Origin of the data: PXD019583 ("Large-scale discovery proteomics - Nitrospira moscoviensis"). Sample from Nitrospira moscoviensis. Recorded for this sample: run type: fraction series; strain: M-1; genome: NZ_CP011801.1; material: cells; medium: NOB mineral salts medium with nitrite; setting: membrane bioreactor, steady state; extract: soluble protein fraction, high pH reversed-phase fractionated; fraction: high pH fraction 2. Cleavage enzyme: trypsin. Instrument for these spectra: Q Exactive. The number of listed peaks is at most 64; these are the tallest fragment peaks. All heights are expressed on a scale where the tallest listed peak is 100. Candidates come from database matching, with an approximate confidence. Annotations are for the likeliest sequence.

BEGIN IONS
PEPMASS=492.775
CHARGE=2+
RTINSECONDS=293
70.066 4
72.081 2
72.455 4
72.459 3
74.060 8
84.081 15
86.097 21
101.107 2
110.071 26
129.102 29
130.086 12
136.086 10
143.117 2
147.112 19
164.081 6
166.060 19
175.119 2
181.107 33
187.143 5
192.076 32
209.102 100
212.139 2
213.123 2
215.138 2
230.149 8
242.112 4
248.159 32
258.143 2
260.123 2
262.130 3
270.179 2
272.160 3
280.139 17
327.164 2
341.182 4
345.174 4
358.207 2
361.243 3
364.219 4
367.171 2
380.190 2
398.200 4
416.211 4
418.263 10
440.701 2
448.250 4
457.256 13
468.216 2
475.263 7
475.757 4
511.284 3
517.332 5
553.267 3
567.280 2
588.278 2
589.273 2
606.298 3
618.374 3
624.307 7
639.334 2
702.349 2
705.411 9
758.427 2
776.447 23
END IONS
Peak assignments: 147.112 y1 +K; 248.159 y2 +T; 361.243 y3 +I; 418.263 y4 +G; 517.332 y5 +V; 618.374 y6 +T; 705.411 y7 +S; 776.447 y8 +A; 457.256 y9^2 +H; 209.102 b2 +AH; 280.139 b3 +A; 367.171 b4 +S; 468.216 b5 +T; 567.280 b6 +V; 624.307 b7 +G; 129.102 y1-H2O; 130.086 y1-NH3; 230.149 y2-H2O; 448.250 y9-H2O^2; 262.130 b3-H2O; 606.298 b7-H2O; 181.107 a2; 187.143 IT-CO internal; 215.138 IT internal; 242.112 AST-H2O internal; 258.143 TVG internal; 260.123 AST internal; 270.179 VGI internal; 272.160 GIT internal; 345.174 STVG internal; 72.081 Imm-V; 74.060 Imm-T; 84.081 Imm-K-NH3; 86.097 Imm-L/I; 101.107 Imm-K; 110.071 Imm-H
What it could be:
  AHASTVGITK	0.99
Modified residues: none
Matched intensity: 76%
Bond coverage: 9 of 9
From protein: Phosphoglycerate kinase (pgk, A0A0K2G913)
Location: 155-164
Organism: Nitrospira moscoviensis
Neutral mass: 983.535 Da
Order not shown by the fragments: none